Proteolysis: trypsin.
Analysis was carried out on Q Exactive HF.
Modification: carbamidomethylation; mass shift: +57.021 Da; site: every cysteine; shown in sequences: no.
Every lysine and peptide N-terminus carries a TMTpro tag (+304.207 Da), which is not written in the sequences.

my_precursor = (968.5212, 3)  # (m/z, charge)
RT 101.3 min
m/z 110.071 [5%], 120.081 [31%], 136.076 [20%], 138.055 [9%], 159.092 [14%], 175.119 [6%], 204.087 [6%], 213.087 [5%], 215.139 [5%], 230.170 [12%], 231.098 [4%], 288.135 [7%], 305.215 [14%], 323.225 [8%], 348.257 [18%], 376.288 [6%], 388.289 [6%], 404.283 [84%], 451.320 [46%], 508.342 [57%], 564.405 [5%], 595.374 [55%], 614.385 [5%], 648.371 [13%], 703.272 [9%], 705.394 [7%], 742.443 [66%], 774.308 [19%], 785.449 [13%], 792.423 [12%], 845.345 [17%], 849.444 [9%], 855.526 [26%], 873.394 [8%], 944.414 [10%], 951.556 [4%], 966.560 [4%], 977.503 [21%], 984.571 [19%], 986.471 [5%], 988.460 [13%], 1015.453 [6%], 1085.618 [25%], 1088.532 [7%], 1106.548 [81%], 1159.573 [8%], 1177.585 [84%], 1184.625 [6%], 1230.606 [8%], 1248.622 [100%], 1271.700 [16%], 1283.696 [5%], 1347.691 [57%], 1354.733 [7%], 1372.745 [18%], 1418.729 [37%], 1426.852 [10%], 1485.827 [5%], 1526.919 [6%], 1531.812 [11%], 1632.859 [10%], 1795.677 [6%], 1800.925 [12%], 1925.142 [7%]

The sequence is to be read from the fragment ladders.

The precursor appears at m/z 968.5212 with charge 3+; its neutral mass is 2902.542 Da.

y-ion ladder, read starting at the C-terminus, from H2O plus a proton (19.018):
y1 451.320: +432.302 = K(+304.21)
y2 508.342: +57.022 = G
y3 595.374: +87.032 = S
y4 742.443: +147.069 = F
y5 855.526: +113.083 = L/I
y6 984.571: +129.045 = E
y7 1085.618: +101.047 = T
y8 1271.700: +186.082 = W
y9 1372.745: +101.045 = T
y10 1485.827: +113.082 = L/I
Taking the last y ion from MH+ leaves 1417.72 = an unread stretch

Beginning at a proton (1.007), read the b ions from the N-terminus:
b1 404.283: +403.276 = V with the terminal +304.21
b3 648.371: +244.088 = possibly D + E, or M(+15.99) + P (order not shown)
b4 705.394: +57.023 = G
b5 792.423: +87.029 = S
b6 849.444: +57.021 = G
b7 977.503: +128.059 = Q
b8 1106.548: +129.045 = E
b9 1177.585: +71.037 = A
b10 1248.622: +71.037 = A
b11 1347.691: +99.069 = V
b12 1418.729: +71.038 = A
b13 1531.812: +113.083 = L/I
b14 1632.859: +101.047 = T

From these steps alone: V[gap 244.088]GSGQEAAVALTWTELFSGK. L = Leu or Ile.

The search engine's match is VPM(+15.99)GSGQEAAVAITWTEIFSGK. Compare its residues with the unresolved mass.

244.088: PM(+15.99), 244.088 by calculation
Total: 2902.540 Da calculated, 2902.542 Da from the precursor.

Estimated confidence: 99%
Annotated peaks:
  120.08 imm. F
  159.09 imm. W
  213.09 internal TE-H2O
  215.14 internal IT
  231.10 internal TE
  288.14 internal TW
  305.22 intact tag
  376.29 a1+
  404.28 b1+
  451.32 y1+
  508.34 y2+
  595.37 y3+
  648.37 b3+
  705.39 b4+
  742.44 y4+
  785.45 b6-CH4SO+
  792.42 b5+
  849.44 b6+
  855.53 y5+
  966.56 y6-H2O+
  977.50 b7+
  984.57 y6+
  1085.62 y7+
  1088.53 b8-H2O+
  1106.55 b8+
  1159.57 b9-H2O+
  1177.59 b9+
  1184.63 b10-CH4SO+
  1230.61 b10-H2O+
  1248.62 b10+
  1271.70 y8+
  1283.70 b11-CH4SO+
  1347.69 b11+
  1354.73 y9-H2O+
  1372.75 y9+
  1418.73 b12+
  1485.83 y10+
  1531.81 b13+
  1632.86 b14+
  1800.93 b15-H2O+